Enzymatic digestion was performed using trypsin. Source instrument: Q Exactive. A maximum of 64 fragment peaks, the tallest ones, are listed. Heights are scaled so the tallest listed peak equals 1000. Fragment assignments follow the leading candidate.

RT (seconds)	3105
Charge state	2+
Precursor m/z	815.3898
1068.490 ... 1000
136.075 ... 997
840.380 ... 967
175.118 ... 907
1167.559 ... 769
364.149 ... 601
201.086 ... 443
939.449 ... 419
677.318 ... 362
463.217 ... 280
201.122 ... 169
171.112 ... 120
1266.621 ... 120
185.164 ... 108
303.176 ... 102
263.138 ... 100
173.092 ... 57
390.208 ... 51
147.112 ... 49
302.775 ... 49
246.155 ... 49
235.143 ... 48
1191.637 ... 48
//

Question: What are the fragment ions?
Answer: 136.075 imm. Y, 173.092 a2, 175.118 y1, 201.086 b2, 235.143 internal-YV-CO, 246.155 y2, 263.138 internal-YV, 364.149 b3, 390.208 y4, 463.217 b4, 677.318 y7, 840.380 y8, 939.449 y9, 1068.490 y10, 1167.559 y11, 1266.621 y12

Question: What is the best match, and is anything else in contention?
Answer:
1) AEYVVEVYGTEGSAR, high, 99%

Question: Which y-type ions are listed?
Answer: y1, y2, y4, y7, y8, y9, y10, y11 and y12.